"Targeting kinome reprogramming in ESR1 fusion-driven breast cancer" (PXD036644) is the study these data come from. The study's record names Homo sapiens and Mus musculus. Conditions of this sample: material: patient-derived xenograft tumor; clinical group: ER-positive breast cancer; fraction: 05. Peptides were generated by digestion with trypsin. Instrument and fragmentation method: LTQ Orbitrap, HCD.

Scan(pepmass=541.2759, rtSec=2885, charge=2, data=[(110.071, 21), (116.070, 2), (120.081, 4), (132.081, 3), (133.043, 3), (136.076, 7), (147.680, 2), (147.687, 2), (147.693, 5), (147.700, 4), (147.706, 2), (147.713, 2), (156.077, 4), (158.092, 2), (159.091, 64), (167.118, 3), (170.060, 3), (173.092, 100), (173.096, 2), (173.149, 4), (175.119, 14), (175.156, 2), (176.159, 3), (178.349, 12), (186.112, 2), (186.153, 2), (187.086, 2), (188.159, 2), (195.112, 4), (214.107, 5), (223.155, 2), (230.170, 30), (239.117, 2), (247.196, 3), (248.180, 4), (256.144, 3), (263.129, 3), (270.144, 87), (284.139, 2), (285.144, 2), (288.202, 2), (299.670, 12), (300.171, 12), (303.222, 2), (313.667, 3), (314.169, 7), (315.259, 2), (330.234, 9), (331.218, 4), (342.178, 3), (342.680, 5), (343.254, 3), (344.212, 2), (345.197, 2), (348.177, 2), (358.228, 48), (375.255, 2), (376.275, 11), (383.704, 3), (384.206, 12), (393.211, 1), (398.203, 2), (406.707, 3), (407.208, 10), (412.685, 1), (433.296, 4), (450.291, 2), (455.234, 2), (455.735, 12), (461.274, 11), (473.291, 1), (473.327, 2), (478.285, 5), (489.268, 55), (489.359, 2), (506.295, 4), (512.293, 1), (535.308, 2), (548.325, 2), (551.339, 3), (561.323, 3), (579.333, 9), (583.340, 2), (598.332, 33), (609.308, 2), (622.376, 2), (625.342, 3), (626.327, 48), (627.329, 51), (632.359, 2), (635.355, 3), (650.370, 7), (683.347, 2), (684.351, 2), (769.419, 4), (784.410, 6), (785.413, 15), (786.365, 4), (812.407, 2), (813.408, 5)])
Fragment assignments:
173.09,y2+ +PG
270.14,y3+ +P
358.23,b1+ +[TMT6plex]-Q
489.27,b2+ +M
626.33,b3+ +H
812.41,b4+ +W
406.71,b4++
455.23,b5++ +P
330.23,a1+
461.27,a2+
598.33,a3+
784.41,a4+
167.12,int. PP-CO
195.11,int. PP
256.14,int. WP-CO
284.14,int. WP
110.07,immonium H
159.09,immonium W
230.17,tag ion
Interpretation: [TMT6plex]-QMHWPPG
Match probability: 70%
Precursor neutral mass: 1080.537 Da